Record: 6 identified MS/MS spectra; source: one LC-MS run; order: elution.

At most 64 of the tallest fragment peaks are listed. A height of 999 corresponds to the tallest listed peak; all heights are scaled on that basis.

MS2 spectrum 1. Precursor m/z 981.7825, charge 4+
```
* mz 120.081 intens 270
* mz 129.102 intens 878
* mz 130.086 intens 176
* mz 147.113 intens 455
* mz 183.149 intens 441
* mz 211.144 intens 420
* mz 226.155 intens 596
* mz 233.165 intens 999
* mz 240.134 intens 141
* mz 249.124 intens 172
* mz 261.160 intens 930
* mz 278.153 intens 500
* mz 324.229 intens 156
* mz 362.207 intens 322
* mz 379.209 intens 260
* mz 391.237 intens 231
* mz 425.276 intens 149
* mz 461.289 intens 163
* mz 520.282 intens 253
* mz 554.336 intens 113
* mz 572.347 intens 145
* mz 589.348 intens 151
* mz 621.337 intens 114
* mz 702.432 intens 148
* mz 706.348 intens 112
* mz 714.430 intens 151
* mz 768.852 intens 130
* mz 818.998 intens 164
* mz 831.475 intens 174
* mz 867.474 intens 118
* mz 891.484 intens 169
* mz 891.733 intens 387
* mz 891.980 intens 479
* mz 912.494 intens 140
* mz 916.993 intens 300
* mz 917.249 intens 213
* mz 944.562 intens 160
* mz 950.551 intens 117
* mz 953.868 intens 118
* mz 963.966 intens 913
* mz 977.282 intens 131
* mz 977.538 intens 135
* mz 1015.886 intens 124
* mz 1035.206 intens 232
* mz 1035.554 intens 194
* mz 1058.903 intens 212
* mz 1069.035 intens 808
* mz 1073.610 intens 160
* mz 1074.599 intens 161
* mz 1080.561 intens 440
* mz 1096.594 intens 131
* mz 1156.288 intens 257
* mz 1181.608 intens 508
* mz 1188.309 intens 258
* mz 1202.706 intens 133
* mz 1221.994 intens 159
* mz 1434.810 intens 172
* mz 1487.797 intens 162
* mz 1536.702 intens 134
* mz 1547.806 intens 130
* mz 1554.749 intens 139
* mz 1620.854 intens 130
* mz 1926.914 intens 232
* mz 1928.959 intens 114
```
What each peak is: 147.113 (y1) | 278.153 (y2) | 391.237 (y3) | 520.282 (y4) | 706.348 (y6) | 1926.914 (y17) | 963.966 (y17 2+) | 1069.035 (y19 2+) | 1181.608 (y21 2+) | 1487.797 (y26 2+) | 1080.561 (y28 3+) | 1188.309 (y31 3+) | 891.484 (y31 4+) | 1221.994 (y32 3+) | 261.160 (b2) | 362.207 (b3) | 572.347 (b5) | 950.551 (b8) | 1434.810 (b12) | 1073.610 (b28 3+) | 129.102 (y1-H2O) | 130.086 (y1-NH3) | 1536.702 (y14-NH3) | 768.852 (y14-NH3 2+) | 554.336 (b5-H2O) | 233.165 (a2) | 977.282 (precursor-H2O 4+) | 977.538 (precursor-NH3 4+) | 183.149 (int(PL-CO)) | 211.144 (int(PL)) | 226.155 (int(KP)) | 249.124 (int(FT)) | 324.229 (int(PLL)) | 379.209 (int(LHQ)) | 425.276 (int(TPLL)) | 461.289 (int(PLLH)) | 589.348 (int(PLLHQ)) | 702.432 (int(PLLHQI)) | 120.081 (imm. F) | 891.733 (y31 4+ iso1) | 891.980 (y31 4+ iso2)
Best hit: IFTPLLHQIELEKPKPIPYIYGSRGPTEADELMK (probable, 90%)

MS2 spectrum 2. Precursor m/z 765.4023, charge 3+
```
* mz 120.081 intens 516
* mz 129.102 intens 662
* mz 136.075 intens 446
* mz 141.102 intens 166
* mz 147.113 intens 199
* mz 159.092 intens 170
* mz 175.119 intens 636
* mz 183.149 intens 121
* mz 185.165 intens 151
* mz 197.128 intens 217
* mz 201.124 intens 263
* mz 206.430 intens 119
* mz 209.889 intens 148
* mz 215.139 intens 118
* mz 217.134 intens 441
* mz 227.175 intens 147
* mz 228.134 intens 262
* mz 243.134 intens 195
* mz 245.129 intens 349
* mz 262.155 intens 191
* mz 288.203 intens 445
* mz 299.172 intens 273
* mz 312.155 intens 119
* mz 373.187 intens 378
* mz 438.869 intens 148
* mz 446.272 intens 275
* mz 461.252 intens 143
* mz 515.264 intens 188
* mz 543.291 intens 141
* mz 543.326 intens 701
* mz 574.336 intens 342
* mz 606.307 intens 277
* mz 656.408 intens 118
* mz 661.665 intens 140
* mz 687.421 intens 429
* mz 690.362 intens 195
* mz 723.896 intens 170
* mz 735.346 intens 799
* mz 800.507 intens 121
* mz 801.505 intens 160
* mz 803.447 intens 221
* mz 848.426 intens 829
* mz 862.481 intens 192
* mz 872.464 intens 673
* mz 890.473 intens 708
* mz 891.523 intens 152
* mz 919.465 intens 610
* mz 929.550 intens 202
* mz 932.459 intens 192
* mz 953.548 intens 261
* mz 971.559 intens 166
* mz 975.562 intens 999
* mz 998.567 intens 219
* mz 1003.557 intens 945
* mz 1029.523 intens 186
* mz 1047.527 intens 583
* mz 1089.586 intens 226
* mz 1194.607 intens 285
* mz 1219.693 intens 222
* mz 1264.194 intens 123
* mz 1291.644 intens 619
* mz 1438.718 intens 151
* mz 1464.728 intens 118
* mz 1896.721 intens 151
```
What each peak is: 175.119 (y1) | 446.272 (y4) | 606.307 (y5) | 735.346 (y6) | 848.426 (y7) | 919.465 (y8) | 1047.527 (y9) | 1194.607 (y10) | 1291.644 (y11) | 543.291 (b5) | 690.362 (b6) | 803.447 (b7) | 890.473 (b8) | 1003.557 (b9) | 723.896 (b13 2+) | 1029.523 (y9-H2O) | 515.264 (y9-H2O 2+) | 872.464 (b8-H2O) | 862.481 (a8) | 975.562 (a9) | 201.124 (int(LS)) | 215.139 (int(IE-CO)) | 217.134 (int(PF-CO)) | 243.134 (int(IE)) | 245.129 (int(PF)) | 373.187 (int(PFQ)) | 120.081 (imm. F)
Best hit: ALRSDFLSLPFQAIEC(+57.02)SLAR (secure, 99%)

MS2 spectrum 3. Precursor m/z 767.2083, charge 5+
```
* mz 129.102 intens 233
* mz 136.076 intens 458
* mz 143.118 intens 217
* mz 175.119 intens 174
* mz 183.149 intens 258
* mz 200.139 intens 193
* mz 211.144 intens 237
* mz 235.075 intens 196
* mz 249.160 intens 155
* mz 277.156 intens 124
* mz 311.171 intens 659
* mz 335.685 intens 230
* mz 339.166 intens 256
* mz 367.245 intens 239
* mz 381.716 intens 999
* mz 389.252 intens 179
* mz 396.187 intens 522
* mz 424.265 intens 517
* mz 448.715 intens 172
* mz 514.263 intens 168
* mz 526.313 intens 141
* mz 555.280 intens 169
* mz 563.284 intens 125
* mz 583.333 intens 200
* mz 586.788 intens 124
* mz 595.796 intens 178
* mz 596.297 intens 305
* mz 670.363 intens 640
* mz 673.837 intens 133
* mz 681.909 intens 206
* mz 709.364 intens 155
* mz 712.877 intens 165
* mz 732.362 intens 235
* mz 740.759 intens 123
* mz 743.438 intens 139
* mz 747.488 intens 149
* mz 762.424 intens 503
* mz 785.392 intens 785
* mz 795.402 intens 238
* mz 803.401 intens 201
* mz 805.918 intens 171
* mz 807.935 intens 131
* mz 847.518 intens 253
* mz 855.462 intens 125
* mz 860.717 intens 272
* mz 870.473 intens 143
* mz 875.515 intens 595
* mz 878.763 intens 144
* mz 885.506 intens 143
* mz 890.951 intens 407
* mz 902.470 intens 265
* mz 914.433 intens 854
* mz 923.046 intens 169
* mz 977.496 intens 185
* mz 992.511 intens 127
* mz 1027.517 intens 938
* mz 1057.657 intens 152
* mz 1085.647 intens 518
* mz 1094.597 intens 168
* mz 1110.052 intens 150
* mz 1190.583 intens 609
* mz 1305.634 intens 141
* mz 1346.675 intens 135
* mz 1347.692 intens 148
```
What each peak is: 175.119 (y1) | 389.252 (y3) | 526.313 (y4) | 583.333 (y5) | 670.363 (y6) | 335.685 (y6 2+) | 785.392 (y7) | 914.433 (y8) | 1027.517 (y9) | 514.263 (y9 2+) | 1190.583 (y10) | 595.796 (y10 2+) | 1346.675 (y12) | 673.837 (y12 2+) | 878.763 (y23 3+) | 339.166 (b4) | 396.187 (b5) | 762.424 (b8) | 381.716 (b8 2+) | 875.515 (b9) | 1085.647 (b11) | 448.715 (y8-H2O 2+) | 586.788 (y10-H2O 2+) | 311.171 (a4) | 847.518 (a9) | 1057.657 (a11) | 183.149 (int(PI-CO)) | 211.144 (int(PI)) | 249.160 (int(YL-CO)) | 277.156 (int(YL)) | 367.245 (int(PIR)) | 424.265 (int(GPIR)) | 136.076 (imm. Y)
Best hit: (-17.03)-QGGLGPIRIPLLSDLTHQISKDYGVYLEDSGHTLR (probable, 90%)

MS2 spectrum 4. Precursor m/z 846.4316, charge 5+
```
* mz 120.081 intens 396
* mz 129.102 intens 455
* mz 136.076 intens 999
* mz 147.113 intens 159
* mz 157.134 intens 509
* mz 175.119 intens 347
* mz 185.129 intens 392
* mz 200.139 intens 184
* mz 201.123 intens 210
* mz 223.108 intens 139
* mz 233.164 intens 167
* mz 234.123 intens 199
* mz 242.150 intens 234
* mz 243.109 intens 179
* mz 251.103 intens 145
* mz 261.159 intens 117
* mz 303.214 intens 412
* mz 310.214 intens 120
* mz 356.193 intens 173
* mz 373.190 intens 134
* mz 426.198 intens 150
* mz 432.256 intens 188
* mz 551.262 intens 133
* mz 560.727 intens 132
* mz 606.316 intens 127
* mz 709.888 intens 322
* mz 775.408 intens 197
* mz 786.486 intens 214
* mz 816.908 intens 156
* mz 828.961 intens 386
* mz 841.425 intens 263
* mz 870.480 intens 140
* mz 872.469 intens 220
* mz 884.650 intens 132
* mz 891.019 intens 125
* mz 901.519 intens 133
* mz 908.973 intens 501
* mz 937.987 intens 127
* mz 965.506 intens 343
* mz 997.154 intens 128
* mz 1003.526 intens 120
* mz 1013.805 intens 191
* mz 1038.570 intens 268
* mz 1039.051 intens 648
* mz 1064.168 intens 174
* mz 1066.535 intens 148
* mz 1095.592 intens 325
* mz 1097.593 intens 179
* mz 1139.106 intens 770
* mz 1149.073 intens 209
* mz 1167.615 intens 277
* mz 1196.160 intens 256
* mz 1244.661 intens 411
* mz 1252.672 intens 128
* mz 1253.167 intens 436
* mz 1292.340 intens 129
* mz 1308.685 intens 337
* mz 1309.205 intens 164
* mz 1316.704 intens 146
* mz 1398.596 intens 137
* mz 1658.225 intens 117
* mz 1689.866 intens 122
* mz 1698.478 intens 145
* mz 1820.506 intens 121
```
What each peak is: 175.119 (y1) | 303.214 (y2) | 432.256 (y3) | 786.486 (y6) | 901.519 (y7) | 1038.570 (y8) | 1167.615 (y9) | 828.961 (y13 2+) | 908.973 (y14 2+) | 606.316 (y14 3+) | 965.506 (y15 2+) | 1039.051 (y16 2+) | 1095.592 (y17 2+) | 1139.106 (y18 2+) | 1252.672 (y20 2+) | 1316.704 (y21 2+) | 1689.866 (y27 2+) | 185.129 (b2) | 157.134 (a2) | 201.123 (int(LS)) | 223.108 (int(YS-CO)) | 233.164 (int(FI-CO)) | 242.150 (int(IQ)) | 243.109 (int(QN)) | 251.103 (int(YS)) | 261.159 (int(FI)) | 356.193 (int(IQN)) | 120.081 (imm. F) | 136.076 (imm. Y) | 1253.167 (y20 2+ iso1)
Best hit: LAYSNGKDDEQNFIQNLSLFLC(+57.02)TFLKEHDQLIEKR picked at isotope +1 (probable, 85%) or LAYSN(+0.98)GKDDEQNFIQNLSLFLC(+57.02)TFLKEHDQLIEKR (outside chance, 5%)

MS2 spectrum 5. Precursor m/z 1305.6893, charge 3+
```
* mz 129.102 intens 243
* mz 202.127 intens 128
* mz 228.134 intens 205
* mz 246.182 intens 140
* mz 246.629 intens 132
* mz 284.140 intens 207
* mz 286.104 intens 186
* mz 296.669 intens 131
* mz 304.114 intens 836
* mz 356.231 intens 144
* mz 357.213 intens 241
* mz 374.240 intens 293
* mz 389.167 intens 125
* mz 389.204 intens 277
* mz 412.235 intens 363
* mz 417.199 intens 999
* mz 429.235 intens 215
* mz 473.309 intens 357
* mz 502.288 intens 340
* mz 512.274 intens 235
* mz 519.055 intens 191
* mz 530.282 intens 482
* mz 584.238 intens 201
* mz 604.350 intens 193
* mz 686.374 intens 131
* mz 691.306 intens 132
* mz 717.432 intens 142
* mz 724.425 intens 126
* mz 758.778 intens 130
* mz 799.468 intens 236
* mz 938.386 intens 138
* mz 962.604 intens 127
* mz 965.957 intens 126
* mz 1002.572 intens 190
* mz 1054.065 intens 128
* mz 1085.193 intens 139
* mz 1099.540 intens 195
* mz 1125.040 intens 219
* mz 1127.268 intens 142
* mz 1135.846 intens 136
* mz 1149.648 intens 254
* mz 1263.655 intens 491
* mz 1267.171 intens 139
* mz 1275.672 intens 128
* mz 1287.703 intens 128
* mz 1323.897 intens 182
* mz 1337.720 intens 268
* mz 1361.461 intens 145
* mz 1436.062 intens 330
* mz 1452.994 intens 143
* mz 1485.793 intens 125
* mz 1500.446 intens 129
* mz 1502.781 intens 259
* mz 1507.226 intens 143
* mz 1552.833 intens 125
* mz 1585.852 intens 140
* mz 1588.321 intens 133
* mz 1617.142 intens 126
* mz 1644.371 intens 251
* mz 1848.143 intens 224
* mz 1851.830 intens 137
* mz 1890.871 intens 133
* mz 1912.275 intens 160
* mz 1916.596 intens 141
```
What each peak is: 246.182 (y2) | 374.240 (y3) | 473.309 (y4) | 604.350 (y5) | 717.432 (y6) | 1002.572 (y9) | 1149.648 (y10) | 1337.720 (y12) | 304.114 (b3) | 417.199 (b4) | 530.282 (b5) | 799.468 (b8) | 129.102 (y1-H2O) | 356.231 (y3-H2O) | 357.213 (y3-NH3) | 286.104 (b3-H2O) | 512.274 (b5-H2O) | 724.425 (b7-H2O) | 389.204 (a4) | 502.288 (a5) | 412.235 (int(PWK)) | 429.235 (int(SDLI))
Best hit: TSDLIVLGLPWKTTEQDLKEYFSTFGEVLMVQVK (probable, 90%)

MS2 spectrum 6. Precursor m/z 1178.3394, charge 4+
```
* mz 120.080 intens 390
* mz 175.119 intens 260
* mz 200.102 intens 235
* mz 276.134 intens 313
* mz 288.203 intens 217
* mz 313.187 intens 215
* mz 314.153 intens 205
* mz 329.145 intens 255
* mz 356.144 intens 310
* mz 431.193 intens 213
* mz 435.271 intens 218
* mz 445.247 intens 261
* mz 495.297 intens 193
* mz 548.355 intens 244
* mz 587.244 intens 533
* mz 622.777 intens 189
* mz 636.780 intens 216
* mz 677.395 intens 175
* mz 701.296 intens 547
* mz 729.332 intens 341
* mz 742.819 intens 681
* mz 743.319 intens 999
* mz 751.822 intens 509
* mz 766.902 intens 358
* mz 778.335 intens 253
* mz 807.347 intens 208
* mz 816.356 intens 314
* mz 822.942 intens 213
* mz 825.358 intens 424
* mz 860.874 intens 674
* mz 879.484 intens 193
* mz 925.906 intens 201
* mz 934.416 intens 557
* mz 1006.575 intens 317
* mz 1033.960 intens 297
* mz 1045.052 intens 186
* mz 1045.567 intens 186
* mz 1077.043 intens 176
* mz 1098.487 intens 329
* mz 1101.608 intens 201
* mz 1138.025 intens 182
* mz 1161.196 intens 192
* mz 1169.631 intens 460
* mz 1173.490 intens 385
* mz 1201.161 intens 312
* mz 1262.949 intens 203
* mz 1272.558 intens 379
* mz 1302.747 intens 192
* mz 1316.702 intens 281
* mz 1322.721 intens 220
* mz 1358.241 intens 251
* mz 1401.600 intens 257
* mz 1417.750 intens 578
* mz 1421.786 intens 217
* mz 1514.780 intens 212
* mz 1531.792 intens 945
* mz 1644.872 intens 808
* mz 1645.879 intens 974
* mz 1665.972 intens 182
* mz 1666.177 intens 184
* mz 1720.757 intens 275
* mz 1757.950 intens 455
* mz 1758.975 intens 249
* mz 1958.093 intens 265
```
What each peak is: 175.119 (y1) | 288.203 (y2) | 435.271 (y3) | 548.355 (y4) | 677.395 (y5) | 1006.575 (y8) | 1169.631 (y9) | 1316.702 (y10) | 1417.750 (y11) | 1531.792 (y12) | 1644.872 (y13) | 822.942 (y13 2+) | 1757.950 (y14) | 879.484 (y14 2+) | 1958.093 (y16) | 1045.052 (y17 2+) | 1101.608 (y18 2+) | 1201.161 (y20 2+) | 1421.786 (y24 2+) | 356.144 (b3) | 729.332 (b6) | 1173.490 (b10) | 587.244 (b10 2+) | 1272.558 (b11) | 636.780 (b11 2+) | 1401.600 (b12) | 701.296 (b12 2+) | 751.822 (b13 2+) | 825.358 (b14 2+) | 1720.757 (b15) | 860.874 (b15 2+) | 934.416 (b16 2+) | 1033.960 (b18 2+) | 1098.487 (b19 2+) | 1514.780 (y12-NH3) | 1645.879 (y28-H2O 2+) | 742.819 (b13-H2O 2+) | 816.356 (b14-H2O 2+) | 200.102 (int(QA)) | 276.134 (int(FQ)) | 313.187 (int(IAQ)) | 329.145 (int(QAE)) | 445.247 (int(LMSL)) | 120.080 (imm. F) | 743.319 (b13-H2O 2+ iso1)
Best hit: PEEVHHGEEEVETFAFQAEIAQLMSLIINTFYSNKEIFLR picked at isotope +1 (probable, 90%)

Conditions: The biological material was derived from Homo sapiens. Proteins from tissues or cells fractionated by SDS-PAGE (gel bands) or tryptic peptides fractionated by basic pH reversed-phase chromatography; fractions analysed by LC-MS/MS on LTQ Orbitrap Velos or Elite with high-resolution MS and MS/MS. Sample details: clinical group: histologically normal; time: fetal; material: ovary; extract: basic reversed-phase peptide fractionation; method: basic reversed-phase fractionation, LTQ Orbitrap Elite; fraction: 03. Digest: trypsin. The experiment used HCD for fragmentation.